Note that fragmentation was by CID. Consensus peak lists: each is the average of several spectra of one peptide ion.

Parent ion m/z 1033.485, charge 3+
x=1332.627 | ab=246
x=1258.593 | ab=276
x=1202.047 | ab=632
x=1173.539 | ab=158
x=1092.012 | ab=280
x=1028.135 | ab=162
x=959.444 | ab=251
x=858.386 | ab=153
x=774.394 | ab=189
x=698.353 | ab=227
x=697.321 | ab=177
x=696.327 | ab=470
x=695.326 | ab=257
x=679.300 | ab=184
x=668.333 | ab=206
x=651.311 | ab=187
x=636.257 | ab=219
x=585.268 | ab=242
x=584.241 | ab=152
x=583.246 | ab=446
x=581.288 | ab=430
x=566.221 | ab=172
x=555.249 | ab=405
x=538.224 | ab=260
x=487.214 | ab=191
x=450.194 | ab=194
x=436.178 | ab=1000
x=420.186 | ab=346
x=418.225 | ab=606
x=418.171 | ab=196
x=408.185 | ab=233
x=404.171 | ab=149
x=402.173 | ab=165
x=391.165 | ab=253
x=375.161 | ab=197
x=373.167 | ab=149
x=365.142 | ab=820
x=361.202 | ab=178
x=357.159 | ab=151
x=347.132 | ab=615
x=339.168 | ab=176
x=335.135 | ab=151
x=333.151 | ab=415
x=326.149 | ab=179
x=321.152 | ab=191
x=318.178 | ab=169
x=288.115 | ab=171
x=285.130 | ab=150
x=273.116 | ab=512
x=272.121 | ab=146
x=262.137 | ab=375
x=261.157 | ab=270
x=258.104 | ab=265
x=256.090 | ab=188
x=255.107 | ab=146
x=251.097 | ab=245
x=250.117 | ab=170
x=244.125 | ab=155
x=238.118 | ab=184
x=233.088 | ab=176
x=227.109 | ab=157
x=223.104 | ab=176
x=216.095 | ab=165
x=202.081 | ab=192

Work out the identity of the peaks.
{"internal SN": 202.081, "a2": 223.104, "b2-H2O": 233.088, "y2-H2O": 244.125, "b2": 251.097, "internal SNA-H2O": 255.107, "internal FL": 261.157, "y2": 262.137, "internal GVD": 272.121, "internal SNA": 273.116, "internal HF": 285.130, "internal FLG": 318.178, "internal NAF": 333.151, "internal NYG": 335.135, "y6-H2O^2": 339.168, "b3-H2O": 347.132, "y3": 361.202, "b3": 365.142, "internal GYGP": 375.161, "a4": 408.185, "b4-H2O": 418.171, "y4": 418.225, "internal SNAF": 420.186, "b4": 436.178, "a5": 555.249, "b5-NH3": 566.221, "y5": 581.288, "b5": 583.246, "b5 isotope": 584.241, "a6": 668.333, "b6-NH3": 679.300, "y6": 695.326, "b6": 696.327, "b6 isotope": 697.321, "y7": 858.386, "y8": 959.444, "y19^2": 1092.012, "y20^2": 1173.539, "y21^2": 1202.047, "y22^2": 1258.593}

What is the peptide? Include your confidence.
YSNAFLGYGPEESHFVVELTYNYGVDK
Confidence in the match: 99%